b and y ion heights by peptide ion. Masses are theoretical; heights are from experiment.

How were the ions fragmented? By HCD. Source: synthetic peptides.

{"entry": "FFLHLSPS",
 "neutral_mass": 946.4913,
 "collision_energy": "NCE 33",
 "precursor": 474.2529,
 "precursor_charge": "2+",
 "mz_array": [203.103,290.135,295.144,373.205,540.278,545.287,653.362,658.371,745.403,800.430],
 "intensity_array": [1.00,0.06,0.09,0.03,0.07,0.16,0.08,0.13,0.26,0.03],
 "ann": ["y2","y3","b2","b6++","y5","b4","y6","b5","b6","y7"]}

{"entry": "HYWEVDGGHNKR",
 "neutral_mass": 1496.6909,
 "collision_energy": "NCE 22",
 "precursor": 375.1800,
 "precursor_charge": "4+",
 "mz_array": [175.119,244.108,261.800,277.662,294.823,301.130,306.172,308.629,334.683,392.196,417.257,441.731,487.209,506.252,554.316,616.251,715.320],
 "intensity_array": [0.04,0.02,0.02,0.04,0.03,0.09,0.04,0.02,0.32,1.00,0.04,0.30,0.11,0.02,0.01,0.35,0.01],
 "ann": ["y1","b3++","y7+++","y4++","y8+++","b2","y5++","b4++","y6++","y7++","y3","y8++","b3","y9++","y4","b4","b5"]}

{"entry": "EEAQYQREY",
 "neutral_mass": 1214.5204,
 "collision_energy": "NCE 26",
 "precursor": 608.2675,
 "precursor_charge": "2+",
 "mz_array": [182.081,259.092,311.124,330.130,379.677,443.706,453.209,458.188,467.225,479.225,517.731,543.746,595.283,621.251,749.310,758.347,886.405,905.411,957.442,1034.454,1086.485],
 "intensity_array": [0.10,0.27,0.04,0.06,0.02,0.07,0.02,0.06,0.39,0.13,0.04,0.01,0.52,0.04,0.02,1.00,0.31,0.05,0.51,0.04,0.02],
 "ann": ["y1","b2","y2","b3","y5++","y6++","b7++","b4","y3","y7++","b8++","y8++","y4","b5","b6","y5","y6","b7","y7","b8","y8"]}

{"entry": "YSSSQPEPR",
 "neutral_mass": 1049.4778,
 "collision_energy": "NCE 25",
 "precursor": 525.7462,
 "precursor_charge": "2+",
 "mz_array": [251.103,272.172,313.666,338.135,400.698,401.214,425.167,444.215,498.267,553.225,626.326,713.358,779.321,800.390,887.422],
 "intensity_array": [0.31,0.19,0.01,0.03,0.06,0.02,0.02,0.03,1.00,0.17,0.14,0.17,0.03,0.55,0.24],
 "ann": ["b2","y2","y5++","b3","y7++","y3","b4","y8++","y4","b5","y5","y6","b7","y7","y8"]}

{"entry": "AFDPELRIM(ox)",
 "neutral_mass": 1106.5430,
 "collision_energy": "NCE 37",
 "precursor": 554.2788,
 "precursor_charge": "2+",
 "mz_array": [166.053,219.113,279.137,334.140,387.713,435.238,445.226,548.323,677.365,774.418,829.420,889.445],
 "intensity_array": [0.10,0.34,0.06,0.12,0.45,0.11,0.01,0.50,0.42,1.00,0.01,0.20],
 "ann": ["y1","b2","y2","b3","y6++","y3","y7++","y4","y5","y6","b7","y7"]}

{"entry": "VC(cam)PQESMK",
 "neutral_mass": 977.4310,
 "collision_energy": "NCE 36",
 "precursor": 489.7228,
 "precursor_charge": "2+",
 "mz_array": [147.113,260.106,278.153,360.173,365.185,440.189,494.228,622.286,719.339,879.370],
 "intensity_array": [0.12,0.22,0.04,0.13,0.17,0.04,0.23,0.13,1.00,0.05],
 "ann": ["y1","b2","y2","y6++","y3","y7++","y4","y5","y6","y7"]}

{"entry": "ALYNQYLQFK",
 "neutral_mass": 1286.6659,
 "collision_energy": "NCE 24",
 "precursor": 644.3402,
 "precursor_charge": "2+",
 "mz_array": [147.113,185.128,294.181,348.192,413.727,422.240,462.235,470.748,535.324,552.280,590.293,608.822,698.387,753.357,826.446,866.441,940.489,994.499,1103.552,1141.568],
 "intensity_array": [0.17,0.56,0.43,0.18,0.03,0.36,0.10,0.08,0.35,1.00,0.11,0.17,0.53,0.07,0.41,0.06,0.86,0.06,0.94,0.04],
 "ann": ["y1","b2","y2","b3","y6++","y3","b4","y7++","y4","y8++","b5","y9++","y5","b6","y6","b7","y7","b8","y8","b9"]}

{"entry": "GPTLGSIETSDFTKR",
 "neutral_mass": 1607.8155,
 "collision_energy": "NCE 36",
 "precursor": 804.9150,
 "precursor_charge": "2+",
 "mz_array": [155.081,175.119,256.129,303.214,369.213,404.262,492.243,551.330,592.301,620.812,666.357,677.354,753.389,776.404,854.437,983.479,1096.563,1183.595,1205.568,1240.617,1353.701,1454.749],
 "intensity_array": [0.36,0.36,0.70,0.05,0.05,0.06,0.02,0.58,0.02,0.02,0.07,0.02,0.18,0.02,0.46,0.57,0.33,0.38,0.02,1.00,0.21,0.14],
 "ann": ["b2","y1","b3","y2","b4","y3","y8++","y4","y10++","y11++","y5","y12++","y6","y14++","y7","y8","y9","y10","b12","y11","y12","y13"]}

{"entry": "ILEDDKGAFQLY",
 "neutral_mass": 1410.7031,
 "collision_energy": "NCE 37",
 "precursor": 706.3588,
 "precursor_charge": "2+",
 "mz_array": [182.081,227.175,295.165,356.218,423.224,471.245,495.251,559.280,586.272,714.367,771.388,826.446,842.425,941.473,989.494,1056.500,1117.552,1185.542,1230.636,1298.626],
 "intensity_array": [0.88,1.00,0.52,0.11,0.03,0.07,0.01,0.01,0.11,0.10,0.12,0.05,0.29,0.07,0.21,0.05,0.14,0.10,0.01,0.04],
 "ann": ["y1","b2","y2","b3","y3","b4","b9++","b10++","b5","b6","b7","y7","b8","y8","b9","y9","b10","y10","b11","y11"]}

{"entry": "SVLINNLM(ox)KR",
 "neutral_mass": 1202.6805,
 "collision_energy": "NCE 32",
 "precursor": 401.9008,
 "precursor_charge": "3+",
 "mz_array": [175.119,187.108,300.192,303.214,339.192,396.213,450.249,452.755,509.297,563.333,677.376,791.419,904.503],
 "intensity_array": [1.00,0.44,0.04,0.09,0.11,0.48,0.19,0.48,0.31,0.16,0.25,0.80,0.06],
 "ann": ["y1","b2","b3","y2","y5++","y6++","y3","y7++","y8++","y4","y5","y6","y7"]}

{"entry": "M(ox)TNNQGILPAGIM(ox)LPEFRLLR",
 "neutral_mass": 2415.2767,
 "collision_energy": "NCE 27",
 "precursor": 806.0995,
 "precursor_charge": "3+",
 "mz_array": [175.119,249.090,352.732,363.133,465.780,477.176,595.839,605.235,662.256,680.892,704.457,716.411,764.937,775.340,821.479,878.021,888.424,906.532,930.552,970.561,1027.583,1084.604,1135.128],
 "intensity_array": [0.04,0.20,0.01,0.06,0.03,0.09,0.02,0.16,0.03,0.04,0.02,0.02,0.87,0.03,0.71,0.19,0.02,1.00,0.03,0.23,0.23,0.17,0.04],
 "ann": ["y1","b2","y5++","b3","y7++","b4","y9++","b5","b6","y11++","y5","y12++","y13++","b7","y14++","y15++","b8","y16++","y7","y17++","y18++","y19++","y20++"]}

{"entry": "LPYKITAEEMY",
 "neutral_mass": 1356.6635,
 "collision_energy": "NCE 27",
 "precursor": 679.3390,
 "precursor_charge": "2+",
 "mz_array": [182.081,211.144,313.122,374.207,394.239,442.164,458.761,502.302,523.282,571.207,588.802,615.386,622.797,642.244,716.434,743.292,787.471,856.376,916.514,984.471,1045.556,1147.534,1176.597,1244.587],
 "intensity_array": [0.83,0.12,0.63,0.05,0.01,0.05,0.07,0.10,0.75,0.02,0.36,0.12,0.47,0.03,0.10,0.02,0.10,0.01,0.25,0.05,1.00,0.11,0.32,0.07],
 "ann": ["y1","b2","y2","b3","b7++","y3","b8++","b4","b9++","y4","b10++","b5","y10++","y5","b6","y6","b7","y7","b8","y8","b9","y9","b10","y10"]}

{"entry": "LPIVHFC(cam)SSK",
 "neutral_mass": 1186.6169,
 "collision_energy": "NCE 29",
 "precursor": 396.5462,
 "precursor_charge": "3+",
 "mz_array": [147.113,211.144,234.145,314.642,321.177,383.171,432.705,481.208,489.247,537.774,628.276,765.335,864.403,977.487],
 "intensity_array": [0.24,0.94,0.14,0.09,0.22,0.93,0.67,0.51,0.38,0.71,0.93,1.00,0.92,0.16],
 "ann": ["y1","b2","y2","y5++","y3","y6++","y7++","y4","y8++","y9++","y5","y6","y7","y8"]}